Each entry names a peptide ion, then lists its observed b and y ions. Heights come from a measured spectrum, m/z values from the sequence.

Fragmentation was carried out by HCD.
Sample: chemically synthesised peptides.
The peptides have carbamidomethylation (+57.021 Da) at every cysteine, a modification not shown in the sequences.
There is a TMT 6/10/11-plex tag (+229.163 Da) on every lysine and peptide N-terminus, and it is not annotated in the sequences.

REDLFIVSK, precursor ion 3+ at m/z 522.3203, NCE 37
193.639(200) b(1)(2+),258.161(300) b(2)(2+),315.674(10000) b(3)(2+),372.216(1700) b(4)(2+),376.276(1600) y(1),386.271(100) b(1),445.750(4700) b(5)(2+),463.308(6899) y(2),502.292(2600) b(6)(2+),551.827(900) b(7)(2+),
562.376(5498) y(3),595.343(200) b(8)(2+),630.341(900) b(3),675.460(1600) y(4),743.425(700) b(4),822.529(500) y(5),890.493(1801) b(5),935.613(900) y(6),1003.577(700) b(6),1102.646(200) b(7)

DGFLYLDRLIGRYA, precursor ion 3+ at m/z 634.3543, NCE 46
345.197(2500) b(1),402.219(3601) b(2),409.219(800) y(3),424.759(2300) y(7)(2+),466.241(3101) y(4),482.272(300) y(8)(2+),549.287(10000) b(3),579.325(2700) y(5),605.327(1300) b(8)(2+),661.869(300) b(9)(2+),
662.371(6802) b(4),692.409(2400) y(6),718.411(400) b(10)(2+),746.922(500) b(11)(2+),778.933(700) y(13)(2+),825.434(2200) b(5),938.518(400) b(6),1053.545(700) b(7)

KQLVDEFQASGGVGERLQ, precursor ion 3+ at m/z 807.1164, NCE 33
147.076(1428) y(1),260.160(357) y(2),294.218(357) b(1)(2+),358.247(1428) b(2)(2+),414.789(2500) b(3)(2+),416.262(714) y(3),464.323(2142) b(4)(2+),521.837(10000) b(5)(2+),586.358(6069) b(6)(2+),587.428(714) b(1),
602.326(1786) y(5),659.892(3928) b(7)(2+),723.922(7144) b(8)(2+),758.416(1786) y(7),759.440(3572) b(9)(2+),802.956(1071) b(10)(2+),815.437(2500) y(8),828.571(357) b(3),831.467(357) b(11)(2+),859.978(1071) b(12)(2+),
902.469(4644) y(9),909.512(357) b(13)(2+),973.506(3928) y(10),1002.544(357) b(15)(2+),1042.666(357) b(5),1101.565(1786) y(11),1171.709(714) b(6),1248.633(714) y(12),1318.777(714) b(7),1377.676(1071) y(13),
1492.703(714) y(14)

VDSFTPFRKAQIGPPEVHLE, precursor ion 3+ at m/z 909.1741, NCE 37
148.060(286) y(1),261.145(857) y(2),329.239(1143) b(1),362.187(572) y(6)(2+),398.203(4001) y(3),444.266(2572) b(2),497.272(572) y(4),531.298(572) b(3),590.322(572) b(8)(2+),678.366(572) b(4),
723.367(286) y(6),779.414(1143) b(5),804.469(857) b(10)(2+),820.420(857) y(7),868.498(3714) b(11)(2+),877.441(572) y(8),925.040(1714) b(12)(2+),925.528(1143) y(14)(2+),953.551(2287) b(13)(2+),1002.078(572) b(14)(2+),
1023.535(572) b(7),1024.578(286) y(16)(2+),1050.604(572) b(15)(2+),1115.125(10000) b(16)(2+),1141.628(857) y(18)(2+),1164.659(3714) b(17)(2+)

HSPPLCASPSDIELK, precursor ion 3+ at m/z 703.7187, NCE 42
184.118(200) b(1)(2+),227.634(600) b(2)(2+),276.161(2700) b(3)(2+),324.687(1899) b(4)(2+),367.229(7998) b(1),376.276(8799) y(1),381.229(2300) b(5)(2+),454.261(10000) b(2),461.244(1500) b(6)(2+),489.360(6299) y(2),
496.763(300) b(7)(2+),540.279(200) b(8)(2+),551.314(600) b(3),618.402(4399) y(3),648.367(200) b(4),731.486(1899) y(4),761.451(2300) b(5),846.513(800) y(5),921.481(400) b(6),933.545(1000) y(6),
992.518(200) b(7),1030.598(1400) y(7),1079.551(200) b(8),1117.630(200) y(8)

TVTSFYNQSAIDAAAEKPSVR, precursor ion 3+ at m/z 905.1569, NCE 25
175.119(2300) y(1),331.218(800) b(1),408.269(3899) y(5)(2+),430.286(1200) b(2),458.272(3000) y(4),508.309(500) y(7)(2+),531.334(900) b(3),543.827(400) y(8)(2+),579.346(10000) y(9)(2+),618.366(1000) b(4),
636.859(800) y(10)(2+),693.401(900) y(11)(2+),728.920(900) y(12)(2+),765.434(2300) b(5),772.436(1100) y(13)(2+),836.465(700) y(14)(2+),893.486(2800) y(15)(2+),928.498(2400) b(6),944.573(1100) y(6),975.018(700) y(16)(2+),
1015.610(2200) y(7),1042.541(1200) b(7),1048.552(700) y(17)(2+),1086.647(1200) y(8),1092.068(1300) y(18)(2+),1128.599(3201) b(17)(2+),1142.592(2100) y(19)(2+),1157.684(1100) y(9),1170.599(1400) b(8),1192.126(1400) y(20)(2+),
1220.642(900) b(19)(2+),1270.176(1700) b(20)(2+),1272.711(2600) y(10),1328.668(900) b(10),1556.779(2200) b(12)

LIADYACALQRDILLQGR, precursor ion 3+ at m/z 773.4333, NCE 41
175.119(4800) y(1),232.140(2100) y(2),343.254(6899) b(1),360.199(1500) y(3),456.338(3501) b(2),473.283(2400) y(4),527.375(1801) b(3),586.367(2200) y(5),641.883(700) y(11)(2+),642.402(10000) b(4),
699.451(5801) y(6),721.898(500) y(12)(2+),757.417(700) y(13)(2+),805.466(3501) b(5),810.424(4600) b(12)(2+),814.478(2300) y(7),838.949(5498) y(14)(2+),866.966(1700) b(13)(2+),876.503(3401) b(6),923.508(1801) b(14)(2+),
931.981(1500) y(16)(2+),980.050(500) b(15)(2+),988.523(1400) y(17)(2+),1036.533(1200) b(7),1072.590(600) b(17)(2+),1107.571(800) b(8)

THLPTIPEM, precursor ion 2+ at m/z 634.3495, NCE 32
150.058(200) y(1),279.101(800) y(2),331.218(200) b(1),339.710(500) b(4)(2+),376.154(10000) y(3),390.234(2500) b(5)(2+),446.776(700) b(6)(2+),468.277(2900) b(2),489.238(300) y(4),559.824(200) b(8)(2+),
581.361(10000) b(3),678.414(200) b(4),687.338(200) y(6),779.461(4500) b(5),892.545(6699) b(6),1118.641(100) b(8)

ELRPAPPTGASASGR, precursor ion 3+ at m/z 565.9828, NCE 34
175.119(1428) y(1),314.703(5713) b(3)(2+),359.213(1428) b(1),398.748(2856) b(5)(2+),447.274(1428) b(6)(2+),450.730(10000) y(10)(2+)

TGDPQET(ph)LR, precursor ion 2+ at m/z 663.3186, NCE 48
175.119(4800) y(1),288.203(2000) y(2),331.218(1000) b(1),388.239(1100) b(2),503.266(10000) b(3),600.319(400) b(4),728.378(600) b(5),857.420(200) b(6)

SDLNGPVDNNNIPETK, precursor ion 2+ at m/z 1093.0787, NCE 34
376.276(1200) y(1),432.229(2100) b(2),477.323(1600) y(2),545.313(1100) b(3),659.356(2300) b(4),703.419(10000) y(4),716.378(1200) b(5),813.430(400) b(6),816.503(1000) y(5),912.499(800) b(7),
1027.526(2600) b(8),1158.632(1400) y(8),1273.659(600) y(9),1369.655(1600) b(11),1482.739(1801) b(12),1526.801(600) y(12)

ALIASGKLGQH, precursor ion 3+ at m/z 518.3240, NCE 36
156.077(10000) y(1),284.135(200) y(2),301.207(1200) b(1),341.157(900) y(3),406.253(100) y(5)(2+),414.291(2400) b(2),434.764(300) y(6)(2+),454.241(500) y(4),478.280(400) y(7)(2+),513.798(300) y(8)(2+),
527.375(2400) b(3),550.366(4900) b(7)(2+),570.340(100) y(9)(2+),598.413(1300) b(4),606.908(2100) b(8)(2+),626.882(100) y(10)(2+),635.418(3999) b(9)(2+),685.445(3201) b(5),699.448(4900) b(10)(2+),742.466(100) b(6),
868.520(100) y(6),955.552(200) y(7),1026.589(200) y(8)

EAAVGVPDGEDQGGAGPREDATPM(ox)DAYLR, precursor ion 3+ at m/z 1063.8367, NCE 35
175.119(3601) y(1),288.203(500) y(2),359.213(4199) b(1),430.250(3701) b(2),451.266(500) y(3),501.287(7100) b(3),522.303(10000) y(4),600.355(5098) b(4),637.330(600) y(5),657.377(7700) b(5),
756.445(9102) b(6),868.407(700) y(16)(2+),881.419(400) y(7),946.969(100) b(18)(2+),960.947(1000) y(18)(2+),968.525(3401) b(8),982.466(100) y(8),1018.461(200) y(19)(2+),1025.547(200) b(9),1053.503(800) y(9),
1069.003(1300) b(20)(2+),1104.522(700) b(21)(2+),1111.493(700) y(21)(2+),1154.589(500) b(10),1155.046(400) b(22)(2+),1168.530(200) y(10),1217.532(300) y(23)(2+),1269.616(1700) b(11),1277.090(100) b(24)(2+),1295.577(100) y(25)(2+),
1297.573(200) y(11),1397.675(200) b(12),1454.696(100) b(13),1511.718(100) b(14)